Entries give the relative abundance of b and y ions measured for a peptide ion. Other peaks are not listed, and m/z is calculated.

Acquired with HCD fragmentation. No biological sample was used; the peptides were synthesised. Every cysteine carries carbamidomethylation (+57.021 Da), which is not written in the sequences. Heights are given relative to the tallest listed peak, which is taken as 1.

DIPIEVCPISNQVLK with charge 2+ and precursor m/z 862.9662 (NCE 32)
147.11/0.095 <y1+>
229.12/0.099 <b2+>
260.20/0.109 <y2+>
326.17/0.187 <b3+>
359.27/0.027 <y3+>
439.26/0.363 <b4+>
487.32/0.040 <y4+>
529.79/0.076 <y9++>
568.30/0.084 <b5+>
601.37/0.034 <y5+>
667.37/0.068 <b6+>
688.40/0.212 <y6+>
748.91/0.384 <y13++>
801.48/0.034 <y7+>
898.54/1.000 <y8+>
1058.57/0.868 <y9+>
1157.63/0.415 <y10+>
1286.68/0.465 <y11+>
1399.76/0.070 <y12+>
1496.81/0.123 <y13+>

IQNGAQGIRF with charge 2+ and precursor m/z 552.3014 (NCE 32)
166.09/0.022 <y1+>
242.15/0.212 <b2+>
322.19/0.080 <y2+>
356.19/0.029 <b3+>
413.21/0.022 <b4+>
435.27/0.017 <y3+>
484.25/0.006 <b5+>
492.29/0.173 <y4+>
495.76/0.020 <y9++>
620.35/0.137 <y5+>
691.39/0.071 <y6+>
748.41/0.238 <y7+>
862.45/1.000 <y8+>
990.51/0.099 <y9+>

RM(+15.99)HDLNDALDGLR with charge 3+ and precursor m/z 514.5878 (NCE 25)
175.12/0.057 <y1+>
221.10/0.031 <b3++>
278.62/0.353 <b4++>
287.17/0.026 <y5++>
288.20/0.009 <y2+>
304.14/0.010 <b2+>
322.69/0.008 <y6++>
335.16/0.302 <b5++>
345.22/0.248 <y3+>
380.20/0.009 <y7++>
392.18/0.365 <b6++>
437.22/0.036 <y8++>
441.20/0.019 <b3+>
449.70/1.000 <b7++>
460.25/0.511 <y4+>
485.21/0.691 <b8++>
493.77/0.022 <y9++>
541.76/0.093 <b9++>
551.28/0.009 <y10++>
556.23/0.164 <b4+>
573.34/0.544 <y5+>
599.27/0.124 <b10++>
619.81/0.014 <y11++>
627.78/0.018 <b11++>
644.37/0.250 <y6+>
669.31/0.065 <b5+>
684.32/0.009 <b12++>
759.40/0.254 <y7+>
783.36/0.026 <b6+>
873.44/0.258 <y8+>
898.38/0.016 <b7+>
969.42/0.044 <b8+>
986.53/0.035 <y9+>
1101.55/0.008 <y10+>